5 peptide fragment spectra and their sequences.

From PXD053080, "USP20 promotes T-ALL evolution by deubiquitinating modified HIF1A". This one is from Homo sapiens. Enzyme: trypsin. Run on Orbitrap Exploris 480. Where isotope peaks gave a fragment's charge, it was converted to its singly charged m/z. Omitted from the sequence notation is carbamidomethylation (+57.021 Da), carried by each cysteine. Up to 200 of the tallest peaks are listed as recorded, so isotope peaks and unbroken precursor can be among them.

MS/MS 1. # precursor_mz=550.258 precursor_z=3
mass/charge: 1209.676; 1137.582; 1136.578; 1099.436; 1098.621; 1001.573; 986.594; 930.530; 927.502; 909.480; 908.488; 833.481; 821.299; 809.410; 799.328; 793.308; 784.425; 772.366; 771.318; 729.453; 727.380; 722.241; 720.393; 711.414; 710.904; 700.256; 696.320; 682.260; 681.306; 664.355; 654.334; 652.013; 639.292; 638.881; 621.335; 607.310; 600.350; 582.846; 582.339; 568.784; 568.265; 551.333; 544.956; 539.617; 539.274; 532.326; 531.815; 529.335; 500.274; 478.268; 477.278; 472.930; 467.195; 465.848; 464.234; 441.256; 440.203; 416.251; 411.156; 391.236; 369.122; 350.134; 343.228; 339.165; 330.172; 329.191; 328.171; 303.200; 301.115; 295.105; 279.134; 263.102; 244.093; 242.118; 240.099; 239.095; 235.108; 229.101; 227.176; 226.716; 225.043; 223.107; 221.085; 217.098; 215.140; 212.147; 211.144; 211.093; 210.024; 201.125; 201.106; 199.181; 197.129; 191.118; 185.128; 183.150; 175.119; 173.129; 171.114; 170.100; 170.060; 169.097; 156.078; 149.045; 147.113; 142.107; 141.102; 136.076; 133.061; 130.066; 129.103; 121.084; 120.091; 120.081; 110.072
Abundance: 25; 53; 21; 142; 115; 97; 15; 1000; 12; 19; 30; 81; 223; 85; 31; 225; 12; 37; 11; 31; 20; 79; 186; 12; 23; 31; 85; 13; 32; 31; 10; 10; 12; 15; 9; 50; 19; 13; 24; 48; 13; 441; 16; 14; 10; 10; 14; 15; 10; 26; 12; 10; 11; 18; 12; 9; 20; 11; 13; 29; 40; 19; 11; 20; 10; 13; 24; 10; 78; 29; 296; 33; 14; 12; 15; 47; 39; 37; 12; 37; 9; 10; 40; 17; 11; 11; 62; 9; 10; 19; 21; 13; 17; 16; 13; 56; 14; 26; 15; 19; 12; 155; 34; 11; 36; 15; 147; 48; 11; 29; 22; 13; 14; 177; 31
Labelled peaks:
156.08 → y(1)
440.20 → y(3)
568.27 → y(4)
639.29 → y(5)
696.32 → y(6)
809.41 → y(7)
908.49 → y(8)
1136.58 → y(10)
568.78 → y(10)++
263.10 → b(2)
350.13 → b(3)
235.11 → a(2)
110.07 → immonium H
120.08 → immonium F
136.08 → immonium Y
121.08 → immonium F iso1
Interpretation: FDSYPMVLGAQHFH
Reliability: 90%
Competing matches: none close
PTMs: none; Theoretical neutral mass: 1647.7504 Da; Share of listed intensity explained: 12%; Bonds covered: 10 of 13; From protein: E3 ubiquitin-protein ligase TRIM21 (TRIM21, P19474); Residues: 325-338; Protein's organism: Homo sapiens; Specificity: one end was not made by the enzyme

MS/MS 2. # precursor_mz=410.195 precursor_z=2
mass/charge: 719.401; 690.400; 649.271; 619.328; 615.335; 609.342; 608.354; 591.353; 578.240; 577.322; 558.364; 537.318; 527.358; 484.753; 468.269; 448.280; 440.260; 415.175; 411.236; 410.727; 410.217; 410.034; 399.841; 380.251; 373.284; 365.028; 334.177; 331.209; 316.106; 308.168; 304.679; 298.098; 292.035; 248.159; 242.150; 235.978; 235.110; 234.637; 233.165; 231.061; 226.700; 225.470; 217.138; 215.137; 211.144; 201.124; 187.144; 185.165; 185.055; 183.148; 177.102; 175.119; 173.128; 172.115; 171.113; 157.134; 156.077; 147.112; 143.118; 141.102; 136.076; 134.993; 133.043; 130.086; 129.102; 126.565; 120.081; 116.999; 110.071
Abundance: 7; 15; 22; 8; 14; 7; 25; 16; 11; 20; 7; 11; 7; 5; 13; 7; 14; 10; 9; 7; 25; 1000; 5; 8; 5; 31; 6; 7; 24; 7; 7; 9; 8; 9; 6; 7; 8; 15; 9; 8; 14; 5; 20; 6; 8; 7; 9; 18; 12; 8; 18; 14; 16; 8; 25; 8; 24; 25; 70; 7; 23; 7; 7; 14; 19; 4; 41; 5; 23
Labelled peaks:
156.08 → y(1)
316.11 → y(2)
415.18 → y(3)
578.24 → y(4)
649.27 → y(5)
171.11 → b(2)
242.15 → b(3)
298.10 → y(2)-H2O
143.12 → a(2)
334.18 → int AYV
110.07 → immonium H
133.04 → immonium C(cam)
136.08 → immonium Y
172.12 → b(2) iso1
Interpretation: GLAYVCH
Reliability: 98%
Competing matches: none close
PTMs: only the fixed ones; Theoretical neutral mass: 818.3745 Da; Share of listed intensity explained: 14%; Bonds covered: 5 of 6; From protein: Glutamine--tRNA ligase (QARS1, P47897); Residues: 353-359; Protein's organism: Homo sapiens; Specificity: one end was not made by the enzyme

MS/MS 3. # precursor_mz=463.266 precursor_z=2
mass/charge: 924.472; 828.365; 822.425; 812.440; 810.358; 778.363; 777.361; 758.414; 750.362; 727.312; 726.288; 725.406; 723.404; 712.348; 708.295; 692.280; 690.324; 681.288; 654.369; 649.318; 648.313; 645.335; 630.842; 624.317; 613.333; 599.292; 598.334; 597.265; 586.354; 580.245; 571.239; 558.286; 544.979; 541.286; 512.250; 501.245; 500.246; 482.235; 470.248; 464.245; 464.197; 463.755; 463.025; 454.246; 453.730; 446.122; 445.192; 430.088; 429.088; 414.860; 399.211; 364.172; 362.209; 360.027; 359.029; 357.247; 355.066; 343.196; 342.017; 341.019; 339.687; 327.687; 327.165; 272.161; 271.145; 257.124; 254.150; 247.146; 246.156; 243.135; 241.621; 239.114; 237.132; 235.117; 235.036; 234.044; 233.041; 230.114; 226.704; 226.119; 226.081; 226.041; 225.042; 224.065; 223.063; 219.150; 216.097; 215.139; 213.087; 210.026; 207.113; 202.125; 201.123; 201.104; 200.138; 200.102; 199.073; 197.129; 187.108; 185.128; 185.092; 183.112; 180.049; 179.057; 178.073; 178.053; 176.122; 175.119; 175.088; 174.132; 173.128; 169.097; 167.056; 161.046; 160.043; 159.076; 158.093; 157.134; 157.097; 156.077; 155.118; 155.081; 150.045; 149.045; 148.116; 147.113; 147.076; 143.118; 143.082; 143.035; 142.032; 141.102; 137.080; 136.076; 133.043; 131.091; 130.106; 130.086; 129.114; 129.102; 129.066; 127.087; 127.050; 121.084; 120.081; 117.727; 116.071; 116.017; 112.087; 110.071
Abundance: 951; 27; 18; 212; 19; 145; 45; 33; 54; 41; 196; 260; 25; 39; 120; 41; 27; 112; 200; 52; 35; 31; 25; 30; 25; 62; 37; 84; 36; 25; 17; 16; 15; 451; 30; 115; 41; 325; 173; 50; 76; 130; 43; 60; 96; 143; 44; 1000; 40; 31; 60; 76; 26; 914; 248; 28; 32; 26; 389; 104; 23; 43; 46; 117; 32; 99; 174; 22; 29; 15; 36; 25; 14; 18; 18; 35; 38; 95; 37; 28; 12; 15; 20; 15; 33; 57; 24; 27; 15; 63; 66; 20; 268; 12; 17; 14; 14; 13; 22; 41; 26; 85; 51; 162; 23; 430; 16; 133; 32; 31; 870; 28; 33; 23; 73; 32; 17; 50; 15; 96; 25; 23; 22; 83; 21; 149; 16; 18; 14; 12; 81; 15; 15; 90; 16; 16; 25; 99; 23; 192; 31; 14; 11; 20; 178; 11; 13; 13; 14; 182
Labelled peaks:
175.12 → y(1)
399.21 → y(3)
470.25 → y(4)
541.29 → y(5)
271.15 → y(5)++
654.37 → y(6)
327.69 → y(6)++
725.41 → y(7)
812.44 → y(8)
201.12 → b(2)
272.16 → b(3)
158.09 → y(1)-NH3
183.11 → b(2)-H2O
254.15 → b(3)-H2O
173.13 → a(2)
230.11 → int AAS
343.20 → int SALA
110.07 → immonium H
112.09 → immonium R-NH3
129.11 → immonium R
174.13 → a(2) iso1
176.12 → y(1) iso1
202.13 → b(2) iso1
Interpretation: LSALAASHR
Reliability: 99%
Competing matches: none close
PTMs: none; Theoretical neutral mass: 924.5141 Da; Share of listed intensity explained: 27%; Bonds covered: 7 of 8; From protein: E3 ubiquitin-protein ligase HERC2 (HERC2, O95714); Residues: 3763-3771; Protein's organism: Homo sapiens; Specificity: one end was not made by the enzyme

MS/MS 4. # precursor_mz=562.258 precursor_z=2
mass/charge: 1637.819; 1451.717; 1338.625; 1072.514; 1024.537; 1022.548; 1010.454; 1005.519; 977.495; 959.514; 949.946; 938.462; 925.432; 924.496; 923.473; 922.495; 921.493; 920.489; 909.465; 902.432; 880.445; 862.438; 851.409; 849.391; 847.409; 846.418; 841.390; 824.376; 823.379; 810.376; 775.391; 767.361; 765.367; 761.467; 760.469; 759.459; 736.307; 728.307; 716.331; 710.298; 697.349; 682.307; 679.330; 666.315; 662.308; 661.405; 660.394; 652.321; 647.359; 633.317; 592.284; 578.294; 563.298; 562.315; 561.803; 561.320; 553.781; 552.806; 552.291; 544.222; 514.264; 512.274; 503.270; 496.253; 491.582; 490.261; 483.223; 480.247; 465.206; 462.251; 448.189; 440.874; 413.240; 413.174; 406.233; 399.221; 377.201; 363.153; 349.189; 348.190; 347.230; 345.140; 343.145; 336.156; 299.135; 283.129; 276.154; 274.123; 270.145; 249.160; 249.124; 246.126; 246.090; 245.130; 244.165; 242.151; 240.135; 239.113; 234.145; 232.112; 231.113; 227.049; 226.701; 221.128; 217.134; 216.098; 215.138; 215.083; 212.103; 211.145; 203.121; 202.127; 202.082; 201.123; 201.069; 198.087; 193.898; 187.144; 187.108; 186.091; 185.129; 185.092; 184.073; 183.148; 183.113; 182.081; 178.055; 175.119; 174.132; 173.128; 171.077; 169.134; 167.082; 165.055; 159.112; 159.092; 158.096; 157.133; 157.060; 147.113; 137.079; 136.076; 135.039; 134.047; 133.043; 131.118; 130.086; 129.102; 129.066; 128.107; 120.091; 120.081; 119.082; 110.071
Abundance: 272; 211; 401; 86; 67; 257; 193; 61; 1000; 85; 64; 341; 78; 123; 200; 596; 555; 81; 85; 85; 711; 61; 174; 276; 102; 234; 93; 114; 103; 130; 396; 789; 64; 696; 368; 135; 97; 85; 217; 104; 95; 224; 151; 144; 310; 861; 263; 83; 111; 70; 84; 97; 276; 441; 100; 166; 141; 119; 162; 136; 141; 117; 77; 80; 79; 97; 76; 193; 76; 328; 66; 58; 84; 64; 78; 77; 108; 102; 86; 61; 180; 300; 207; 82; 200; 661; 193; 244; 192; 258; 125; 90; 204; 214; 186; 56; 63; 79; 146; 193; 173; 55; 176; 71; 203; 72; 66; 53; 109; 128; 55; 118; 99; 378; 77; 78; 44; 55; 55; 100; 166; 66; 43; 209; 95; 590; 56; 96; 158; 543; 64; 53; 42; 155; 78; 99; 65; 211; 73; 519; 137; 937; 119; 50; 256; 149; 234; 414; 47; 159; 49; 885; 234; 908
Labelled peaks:
182.08 → y(1)
283.13 → y(2)
246.09 → b(2)
343.15 → b(3)
544.22 → b(5)
728.31 → b(7)
841.39 → b(8)
710.30 → b(7)-H2O
823.38 → b(8)-H2O
824.38 → b(8)-NH3
136.08 → immonium Y
137.08 → immonium Y iso1
Interpretation: MNPNSPSITY
Reliability: 85%
Competing matches: none close
PTMs: none; Theoretical neutral mass: 1122.5016 Da; Share of listed intensity explained: 11%; Bonds covered: 6 of 9; From protein: Enhancer of rudimentary homolog (ERH, P84090); Residues: 43-52; Protein's organism: Homo sapiens; Specificity: one end was not made by the enzyme

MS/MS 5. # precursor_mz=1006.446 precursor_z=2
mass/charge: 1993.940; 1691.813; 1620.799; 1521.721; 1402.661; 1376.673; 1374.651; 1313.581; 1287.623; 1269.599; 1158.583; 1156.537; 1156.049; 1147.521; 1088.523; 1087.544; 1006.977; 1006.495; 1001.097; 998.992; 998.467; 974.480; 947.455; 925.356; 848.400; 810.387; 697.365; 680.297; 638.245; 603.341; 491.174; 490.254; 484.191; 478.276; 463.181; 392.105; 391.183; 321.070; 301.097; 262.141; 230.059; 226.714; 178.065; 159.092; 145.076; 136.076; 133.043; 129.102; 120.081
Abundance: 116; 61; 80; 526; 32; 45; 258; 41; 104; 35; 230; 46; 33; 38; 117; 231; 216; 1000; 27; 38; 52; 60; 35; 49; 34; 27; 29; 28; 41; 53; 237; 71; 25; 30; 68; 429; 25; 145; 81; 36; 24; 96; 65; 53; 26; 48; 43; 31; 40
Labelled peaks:
262.14 → y(2)
391.18 → y(3)
490.25 → y(4)
603.34 → y(5)
1087.54 → y(9)
1158.58 → y(10)
1287.62 → y(11)
1374.65 → y(12)
1521.72 → y(13)
1620.80 → y(14)
1691.81 → y(15)
321.07 → b(2)
392.11 → b(3)
491.17 → b(4)
638.25 → b(5)
925.36 → b(8)
129.10 → y(1)-H2O
1269.60 → y(11)-H2O
133.04 → a(1)
463.18 → a(4)
697.37 → int PNSWIV
120.08 → immonium F
159.09 → immonium W
Interpretation: CCAVFSEAPNSWIVEDK
Reliability: 99%
Competing matches: none close
PTMs: only the fixed ones; Theoretical neutral mass: 2010.8815 Da; Share of listed intensity explained: 55%; Bonds covered: 11 of 16; From protein: Schlafen family member 11 (SLFN11, Q7Z7L1); Residues: 321-337; Protein's organism: Homo sapiens; Specificity: one end was not made by the enzyme